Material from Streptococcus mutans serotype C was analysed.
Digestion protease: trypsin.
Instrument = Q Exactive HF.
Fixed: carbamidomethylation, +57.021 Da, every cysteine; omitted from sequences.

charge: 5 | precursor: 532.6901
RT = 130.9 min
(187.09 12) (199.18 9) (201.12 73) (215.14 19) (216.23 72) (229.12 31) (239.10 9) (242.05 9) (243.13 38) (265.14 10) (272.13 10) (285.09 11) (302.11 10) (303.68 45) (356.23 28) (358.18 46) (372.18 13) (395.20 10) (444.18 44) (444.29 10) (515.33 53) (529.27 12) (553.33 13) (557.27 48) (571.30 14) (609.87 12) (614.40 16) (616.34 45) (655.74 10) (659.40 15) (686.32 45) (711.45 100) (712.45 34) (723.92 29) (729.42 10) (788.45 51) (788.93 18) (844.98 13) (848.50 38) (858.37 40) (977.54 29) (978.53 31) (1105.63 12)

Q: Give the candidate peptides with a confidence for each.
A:
* GDDRIWDILEEVIKEHPVLLNR - 99%

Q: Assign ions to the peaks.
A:
- 711.45: y6
- 201.12: int(DI-CO)
- 515.33: y4
- 788.45: y13^2+
- 557.27: b5
- 444.18: b4
- 858.37: b7
- 848.50: y7
- 243.13: int(LE)
- 978.53: y8 M+1
- 229.12: int(DI)
- 723.92: y12^2+
- 977.54: y8
- 356.23: y6^2+
- 215.14: int(LE-CO)
- 614.40: y5
- 659.40: y11^2+
- 571.30: int(DRIW)
- 844.98: y14^2+
- 553.33: y9^2+
- 372.18: b6^2+
- 609.87: y10^2+
- 1105.63: y9
- 529.27: a5
- 272.13: y2-NH3
- 395.20: int(KEH)
- 302.11: int(WD)

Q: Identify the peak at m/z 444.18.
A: m/z 444.18 is assigned as b4, that is, the first 4 residues (GDDR), charge 1+.

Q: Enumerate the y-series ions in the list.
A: y4, y5, y6, y7, y8, y9, y10, y11, y12, y13 and y14.

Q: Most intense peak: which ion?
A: The ion y6 gives the peak at m/z 711.45; it corresponds to the last 6 residues (PVLLNR), charge 1+.